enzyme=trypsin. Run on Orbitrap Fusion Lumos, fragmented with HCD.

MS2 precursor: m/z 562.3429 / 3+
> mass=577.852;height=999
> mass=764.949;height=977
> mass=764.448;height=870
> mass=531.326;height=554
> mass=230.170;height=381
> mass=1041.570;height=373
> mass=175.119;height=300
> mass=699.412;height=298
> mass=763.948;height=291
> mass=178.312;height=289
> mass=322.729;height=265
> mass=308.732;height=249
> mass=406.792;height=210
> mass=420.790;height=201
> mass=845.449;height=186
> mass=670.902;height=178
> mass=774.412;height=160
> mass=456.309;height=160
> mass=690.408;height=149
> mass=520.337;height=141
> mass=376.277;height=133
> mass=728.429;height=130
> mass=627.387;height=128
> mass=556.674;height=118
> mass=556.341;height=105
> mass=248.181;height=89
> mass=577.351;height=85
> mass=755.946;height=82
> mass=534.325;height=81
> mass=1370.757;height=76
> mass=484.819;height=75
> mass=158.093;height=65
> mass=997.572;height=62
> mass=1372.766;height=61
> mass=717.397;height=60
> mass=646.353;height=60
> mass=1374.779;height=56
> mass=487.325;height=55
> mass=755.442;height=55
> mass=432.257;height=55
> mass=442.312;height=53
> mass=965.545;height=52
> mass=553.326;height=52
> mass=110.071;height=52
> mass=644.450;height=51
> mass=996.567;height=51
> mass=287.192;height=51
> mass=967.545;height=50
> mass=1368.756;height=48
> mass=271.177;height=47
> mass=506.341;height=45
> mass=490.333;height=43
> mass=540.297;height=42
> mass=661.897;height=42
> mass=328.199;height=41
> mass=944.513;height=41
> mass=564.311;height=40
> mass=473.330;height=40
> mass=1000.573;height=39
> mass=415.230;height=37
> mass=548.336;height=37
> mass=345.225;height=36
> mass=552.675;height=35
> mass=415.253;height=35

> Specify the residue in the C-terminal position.
Arginine, symbol R.

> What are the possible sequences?
[+229.1629]-GK[+229.1629]PVAGADVSGIR
Assignment confidence: 99%

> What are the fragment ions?
158.093 y(1)-NH3 | 175.119 y(1) | 230.170 tag ion | 271.177 y(2)-NH3 | 287.192 b(1) | 322.729 b(2)^2+ | 328.199 y(3)-NH3 | 345.225 y(3) | 415.230 y(4)-NH3 | 420.790 b(4)^2+ | 432.257 y(4) | 456.309 b(5)^2+ | 484.819 b(6)^2+ | 520.337 b(7)^2+ | 531.326 y(5) | 556.341 precursor-H2O^3+ | 556.674 precursor-H2O^3+ isotope | 577.852 b(8)^2+ | 627.387 b(9)^2+ | 644.450 b(2) | 646.353 y(6) | 661.897 b(10)-H2O^2+ | 670.902 b(10)^2+ | 690.408 b(11)-H2O^2+ | 699.412 b(11)^2+ | 717.397 y(7) | 774.412 y(8) | 845.449 y(9) | 944.513 y(10) | 1041.570 y(11)